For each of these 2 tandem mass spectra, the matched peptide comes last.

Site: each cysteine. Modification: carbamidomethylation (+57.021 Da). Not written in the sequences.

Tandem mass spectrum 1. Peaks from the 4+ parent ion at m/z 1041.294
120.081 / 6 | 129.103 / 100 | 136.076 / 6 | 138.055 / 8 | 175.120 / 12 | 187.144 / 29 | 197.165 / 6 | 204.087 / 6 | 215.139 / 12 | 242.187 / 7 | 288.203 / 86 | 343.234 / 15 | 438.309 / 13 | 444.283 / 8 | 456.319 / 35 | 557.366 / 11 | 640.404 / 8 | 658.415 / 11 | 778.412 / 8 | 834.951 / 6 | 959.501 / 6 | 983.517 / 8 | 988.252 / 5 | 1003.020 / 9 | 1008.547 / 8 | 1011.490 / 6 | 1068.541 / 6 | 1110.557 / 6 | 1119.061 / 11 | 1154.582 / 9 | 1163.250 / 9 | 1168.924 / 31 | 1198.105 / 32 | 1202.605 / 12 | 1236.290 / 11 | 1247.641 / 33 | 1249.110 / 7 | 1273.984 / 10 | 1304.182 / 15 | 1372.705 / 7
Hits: {"TLKLTTPTYGDLNHLVSATMSGVTTCLRFPGQLNADLR": "90%"}
Calculated mass: 4161.1351 Da | Cleavages seen: 16 of 37
Labelled peaks: 120.081 imm. F, 136.076 imm. Y, 175.120 y1, 187.144 a2, 215.139 b2, 242.187 int. LK, 288.203 y2, 343.234 b3, 438.309 b4-H2O, 444.283 int. KLTT, 456.319 b4, 557.366 b5, 640.404 b6-H2O, 658.415 b6, 778.412 b14(2+), 834.951 b15(2+), 959.501 y17(2+), 1003.020 y18(2+), 1068.541 y19(2+), 1110.557 y20-NH3(2+), 1119.061 y20(2+), 1154.582 y21(2+), 1168.924 y32(3+), 1198.105 y22(2+), 1202.605 y33(3+), 1236.290 y34(3+), 1247.641 y23(2+), 1273.984 y35(3+), 1304.182 y24(2+), 1372.705 y25(2+)

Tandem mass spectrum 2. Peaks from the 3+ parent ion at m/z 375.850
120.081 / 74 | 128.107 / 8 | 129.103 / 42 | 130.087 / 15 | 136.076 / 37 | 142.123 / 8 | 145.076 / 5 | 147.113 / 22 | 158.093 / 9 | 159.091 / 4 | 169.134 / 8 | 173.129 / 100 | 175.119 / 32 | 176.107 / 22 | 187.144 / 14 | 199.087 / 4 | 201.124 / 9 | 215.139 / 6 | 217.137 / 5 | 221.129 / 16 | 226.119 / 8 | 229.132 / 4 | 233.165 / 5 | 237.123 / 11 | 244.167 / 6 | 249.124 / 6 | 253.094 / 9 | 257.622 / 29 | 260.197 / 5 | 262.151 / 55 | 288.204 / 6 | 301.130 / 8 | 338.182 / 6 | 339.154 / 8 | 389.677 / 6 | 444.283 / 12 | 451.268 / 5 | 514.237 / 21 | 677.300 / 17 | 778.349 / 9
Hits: {"SLFTYHDSR": "99%"}
Calculated mass: 1124.5251 Da | Cleavages seen: 6 of 8
Labelled peaks: 120.081 imm. F, 136.076 imm. Y, 158.093 y1-NH3, 173.129 a2, 175.119 y1, 201.124 b2, 221.129 int. FT-CO, 249.124 int. FT, 253.094 int. HD, 257.622 y4(2+), 262.151 y2, 301.130 int. YH, 339.154 y5(2+), 389.677 y6(2+), 514.237 y4, 677.300 y5, 778.349 y6

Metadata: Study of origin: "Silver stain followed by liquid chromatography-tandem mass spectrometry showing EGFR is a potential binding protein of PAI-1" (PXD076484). This one is from Homo sapiens. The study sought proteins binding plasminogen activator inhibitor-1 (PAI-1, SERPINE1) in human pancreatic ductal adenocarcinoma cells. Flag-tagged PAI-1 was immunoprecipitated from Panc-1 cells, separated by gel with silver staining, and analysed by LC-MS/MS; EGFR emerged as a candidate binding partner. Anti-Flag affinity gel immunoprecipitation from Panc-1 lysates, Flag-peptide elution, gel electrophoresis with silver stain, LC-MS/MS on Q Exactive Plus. The sample: strain: Panc-1; material: pancreatic ductal adenocarcinoma cells; treatment: pull-down with bait Flag-PAI-1; extract: anti-Flag immunoprecipitate. Cleavage enzyme: trypsin. How were the spectra acquired? On Q Exactive Plus, using HCD.